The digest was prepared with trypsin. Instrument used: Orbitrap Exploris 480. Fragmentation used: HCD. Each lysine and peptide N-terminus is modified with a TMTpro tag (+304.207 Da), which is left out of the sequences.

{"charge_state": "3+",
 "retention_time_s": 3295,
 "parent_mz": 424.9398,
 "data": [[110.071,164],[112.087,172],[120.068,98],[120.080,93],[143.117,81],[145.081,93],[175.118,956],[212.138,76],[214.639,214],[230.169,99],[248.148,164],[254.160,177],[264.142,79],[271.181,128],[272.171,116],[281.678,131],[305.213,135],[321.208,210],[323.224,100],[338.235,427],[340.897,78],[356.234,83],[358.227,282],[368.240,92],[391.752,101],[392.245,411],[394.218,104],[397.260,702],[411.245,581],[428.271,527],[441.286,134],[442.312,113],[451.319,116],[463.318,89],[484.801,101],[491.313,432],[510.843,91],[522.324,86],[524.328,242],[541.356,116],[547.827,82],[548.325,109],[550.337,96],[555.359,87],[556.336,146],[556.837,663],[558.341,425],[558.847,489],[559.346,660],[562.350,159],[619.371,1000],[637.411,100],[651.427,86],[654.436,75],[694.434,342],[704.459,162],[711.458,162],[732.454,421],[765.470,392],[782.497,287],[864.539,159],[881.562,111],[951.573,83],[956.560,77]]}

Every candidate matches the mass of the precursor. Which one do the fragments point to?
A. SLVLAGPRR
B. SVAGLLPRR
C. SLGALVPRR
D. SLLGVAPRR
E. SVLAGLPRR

The answer is B, SVAGLLPRR. Count of matched b and y ions: 7 for A, 17 for B, 9 for C, 6 for D and 12 for E.

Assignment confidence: 0.99
Ion assignments:
| m/z | ion |
|---|---|
| 175.118 | y1 |
| 428.271 | y3 |
| 214.639 | y3++ |
| 541.356 | y4 |
| 271.181 | y4++ |
| 654.436 | y5 |
| 711.458 | y6 |
| 356.234 | y6++ |
| 782.497 | y7 |
| 391.752 | y7++ |
| 881.562 | y8 |
| 441.286 | y8++ |
| 392.245 | b1 |
| 491.313 | b2 |
| 562.350 | b3 |
| 619.371 | b4 |
| 732.454 | b5 |
| 411.245 | y3-NH3 |
| 524.328 | y4-NH3 |
| 637.411 | y5-NH3 |
| 694.434 | y6-NH3 |
| 765.470 | y7-NH3 |
| 864.539 | y8-NH3 |
| 463.318 | a2 |
| 704.459 | a5 |
| 254.160 | int PR |
| 112.087 | R-NH3 immonium |
| 305.213 | tag ion |